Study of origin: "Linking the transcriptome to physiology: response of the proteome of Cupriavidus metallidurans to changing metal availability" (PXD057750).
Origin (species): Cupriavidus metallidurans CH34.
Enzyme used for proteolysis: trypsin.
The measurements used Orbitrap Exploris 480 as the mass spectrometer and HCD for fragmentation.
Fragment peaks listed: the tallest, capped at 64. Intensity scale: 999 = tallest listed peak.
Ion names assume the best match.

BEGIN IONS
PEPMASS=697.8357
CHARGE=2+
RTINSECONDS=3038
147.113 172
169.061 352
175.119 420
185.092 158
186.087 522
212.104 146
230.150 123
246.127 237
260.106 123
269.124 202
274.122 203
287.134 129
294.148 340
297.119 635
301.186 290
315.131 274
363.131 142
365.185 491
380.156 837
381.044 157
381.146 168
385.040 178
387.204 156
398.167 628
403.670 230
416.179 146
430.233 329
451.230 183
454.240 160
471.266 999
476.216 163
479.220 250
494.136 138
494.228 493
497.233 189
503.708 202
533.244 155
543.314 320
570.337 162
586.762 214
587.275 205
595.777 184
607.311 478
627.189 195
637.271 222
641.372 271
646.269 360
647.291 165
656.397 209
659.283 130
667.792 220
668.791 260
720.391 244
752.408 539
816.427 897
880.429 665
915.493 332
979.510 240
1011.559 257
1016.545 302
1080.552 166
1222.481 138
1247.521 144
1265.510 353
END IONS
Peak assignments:
147.113 y1 +K
294.148 y2 +M(ox)
365.185 y3 +A
494.228 y4 +E
607.311 y5 +I
720.391 y6 +I
880.429 y7 +C(cam)
1080.552 y9 +TV
315.131 b3 +EGQ
416.179 b4 +T
230.150 y2-CH4SO
301.186 y3-CH4SO
430.233 y4-CH4SO
476.216 y4-H2O
543.314 y5-CH4SO
656.397 y6-CH4SO
816.427 y7-CH4SO
915.493 y8-CH4SO
1016.545 y9-CH4SO
169.061 b2-H2O
297.119 b3-H2O
398.167 b4-H2O
497.233 b5-H2O
287.134 a3
387.204 int C(cam)II
Best match: EGQTVC(cam)IIEAM(ox)K
Confidence: 99%
Mods: carbamidomethylation on C6 and oxidation on M11; Chemical formula: C57H99N15O21S2; Error: -0.9 ppm; Intensity explained: 46%; From protein: Biotin carboxyl carrier protein of acetyl-CoA carboxylase (accB, Q1LIU0); Neutral mass: 1393.657 Da; Stretches of unproven order: E1-Q3